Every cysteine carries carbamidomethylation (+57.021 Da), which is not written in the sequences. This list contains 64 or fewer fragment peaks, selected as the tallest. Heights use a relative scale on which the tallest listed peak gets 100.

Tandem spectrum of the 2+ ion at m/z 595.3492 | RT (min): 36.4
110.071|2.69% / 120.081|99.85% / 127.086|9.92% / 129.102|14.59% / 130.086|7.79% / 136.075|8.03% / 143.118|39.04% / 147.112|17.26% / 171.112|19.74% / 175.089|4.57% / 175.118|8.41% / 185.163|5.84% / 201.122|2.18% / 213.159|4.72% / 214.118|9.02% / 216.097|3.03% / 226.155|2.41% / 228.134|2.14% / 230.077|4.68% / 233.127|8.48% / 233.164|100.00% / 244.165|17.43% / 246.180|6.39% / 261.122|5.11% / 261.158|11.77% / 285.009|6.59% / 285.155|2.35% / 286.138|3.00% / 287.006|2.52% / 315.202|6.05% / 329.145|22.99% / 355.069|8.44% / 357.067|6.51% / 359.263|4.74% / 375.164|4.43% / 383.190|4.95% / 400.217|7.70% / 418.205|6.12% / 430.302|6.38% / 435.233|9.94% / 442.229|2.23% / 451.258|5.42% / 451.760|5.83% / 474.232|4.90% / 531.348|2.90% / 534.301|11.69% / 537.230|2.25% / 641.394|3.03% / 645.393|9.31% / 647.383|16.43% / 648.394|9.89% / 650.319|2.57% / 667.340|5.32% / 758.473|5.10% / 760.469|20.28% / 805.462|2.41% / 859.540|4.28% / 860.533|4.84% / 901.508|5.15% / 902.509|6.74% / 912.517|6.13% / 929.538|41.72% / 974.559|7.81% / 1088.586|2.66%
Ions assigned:
147.112: y1 +K
246.180: y2 +V
359.263: y3 +L
430.302: y4 +A
531.348: y5 +T
645.393: y6 +N
758.473: y7 +L
929.538: y9 +GN
261.158: b2 +FI
129.102: y1-H2O
130.086: y1-NH3
912.517: y9-NH3
233.164: a2
143.118: IG-CO internal
171.112: IG internal
185.163: LV-CO internal
213.159: LV internal
216.097: NT internal
228.134: NL internal
285.155: IGN internal
400.217: LNTA internal
120.081: imm F
Peptide call: FIGNLNTALVK
ID confidence: 0.80
Next best: FIGNLNTAIVK (0.15)
Measured neutral mass: 1188.684 Da

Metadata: Sample species: Homo sapiens. The sample: run type: fraction series; strain: MHCC97H; material: cells; health: hepatocellular carcinoma; method: Q Exactive, data-dependent LC-MS/MS. Ions fragmented via HCD.